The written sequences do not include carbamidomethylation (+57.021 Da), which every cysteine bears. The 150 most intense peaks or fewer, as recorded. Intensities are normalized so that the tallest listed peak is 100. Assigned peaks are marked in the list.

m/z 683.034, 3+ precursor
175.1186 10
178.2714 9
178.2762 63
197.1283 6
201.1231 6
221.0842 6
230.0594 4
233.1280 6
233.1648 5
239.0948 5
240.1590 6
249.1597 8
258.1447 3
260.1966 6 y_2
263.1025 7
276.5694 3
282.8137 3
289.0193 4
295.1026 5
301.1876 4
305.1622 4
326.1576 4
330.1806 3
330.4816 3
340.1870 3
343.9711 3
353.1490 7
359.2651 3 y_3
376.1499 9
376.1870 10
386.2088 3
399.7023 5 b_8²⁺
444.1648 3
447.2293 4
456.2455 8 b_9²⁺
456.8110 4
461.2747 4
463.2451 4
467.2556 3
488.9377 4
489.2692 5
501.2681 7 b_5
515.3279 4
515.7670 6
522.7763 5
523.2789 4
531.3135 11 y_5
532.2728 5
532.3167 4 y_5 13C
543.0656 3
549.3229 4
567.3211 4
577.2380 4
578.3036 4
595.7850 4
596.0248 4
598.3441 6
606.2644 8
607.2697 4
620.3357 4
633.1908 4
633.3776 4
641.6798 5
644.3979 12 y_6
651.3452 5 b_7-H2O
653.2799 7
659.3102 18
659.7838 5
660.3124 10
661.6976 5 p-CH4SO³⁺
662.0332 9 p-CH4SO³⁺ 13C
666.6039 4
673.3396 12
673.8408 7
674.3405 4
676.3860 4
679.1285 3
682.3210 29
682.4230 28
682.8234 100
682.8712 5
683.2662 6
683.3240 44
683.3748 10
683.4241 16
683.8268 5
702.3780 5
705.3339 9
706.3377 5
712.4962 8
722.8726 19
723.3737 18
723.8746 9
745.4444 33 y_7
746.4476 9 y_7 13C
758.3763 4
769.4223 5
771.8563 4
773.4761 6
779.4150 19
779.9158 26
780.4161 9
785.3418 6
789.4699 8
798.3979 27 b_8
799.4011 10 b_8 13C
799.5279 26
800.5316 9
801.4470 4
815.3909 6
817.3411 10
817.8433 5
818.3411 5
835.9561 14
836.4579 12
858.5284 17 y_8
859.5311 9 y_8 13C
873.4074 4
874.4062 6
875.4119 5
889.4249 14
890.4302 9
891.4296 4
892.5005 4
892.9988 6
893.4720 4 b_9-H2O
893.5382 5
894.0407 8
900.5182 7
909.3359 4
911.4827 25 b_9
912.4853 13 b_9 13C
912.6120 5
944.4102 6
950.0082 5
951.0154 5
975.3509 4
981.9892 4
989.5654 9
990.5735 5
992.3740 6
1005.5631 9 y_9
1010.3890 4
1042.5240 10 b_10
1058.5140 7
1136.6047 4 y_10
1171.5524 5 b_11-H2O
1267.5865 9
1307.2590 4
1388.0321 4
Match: KGDLSPAELMM(ox)LTIGDVIK
Chance of being right: 80%
Runners-up: KGDLSPAELM(ox)MLTIGDVIK (15%)
Same sequence; the site is what is uncertain.

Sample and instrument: The peptides come from proteins digested with trypsin. Measured on Orbitrap Fusion Lumos.